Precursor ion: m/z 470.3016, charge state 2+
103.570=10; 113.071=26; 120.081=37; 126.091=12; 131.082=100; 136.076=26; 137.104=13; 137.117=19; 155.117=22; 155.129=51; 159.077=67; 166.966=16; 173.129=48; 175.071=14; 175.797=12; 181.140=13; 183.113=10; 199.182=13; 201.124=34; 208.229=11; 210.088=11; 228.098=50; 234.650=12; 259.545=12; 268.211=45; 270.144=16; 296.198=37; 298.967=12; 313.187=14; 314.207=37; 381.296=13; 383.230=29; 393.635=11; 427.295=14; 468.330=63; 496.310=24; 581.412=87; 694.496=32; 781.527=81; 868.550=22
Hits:
1) ASSLISLLK[Label:13C(6)15N(2)]	confident
Modifications: a heavy SILAC label on K9; Chemical formula: C36[13C]6H78N8[15N]2O13; Share of listed intensity explained: 68%; Bond coverage: 7 of 8; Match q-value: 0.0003; Source protein: Eukaryotic translation initiation factor 4 gamma 2 (EIF4G2, P78344); Protein positions: 600-608; Species: Homo sapiens; Precursor neutral mass: 938.589 Da
Fragment annotation:
a2 131.082
y1-18 137.117
y1 155.129
b2 159.077
internal SL-28 173.129
internal SS 175.071
internal SL-18 183.113
internal SL 201.124
b3-18 228.098
y2 268.211
internal SLI-18 296.198
internal SLI 314.207
y3 381.296
internal LISL 427.295
y4 468.330
y5 581.412
y6 694.496
y7 781.527

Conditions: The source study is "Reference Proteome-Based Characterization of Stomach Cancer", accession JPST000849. The sample is from Homo sapiens. Quantitative proteomic characterization of stomach (gastric) cancer cell lines using a SILAC-labelled reference proteome as an internal standard. Several gastric cancer cell lines (SNU-1, SNU-5, SNU-16, MKN-45, MKN-74) were analysed with replicates and peptide fractionation. Sample details: strain: MKN-45; material: cells; health: stomach cancer; fraction: fraction 7. The sample was digested using trypsin. Data were collected with HCD fragmentation on Q Exactive.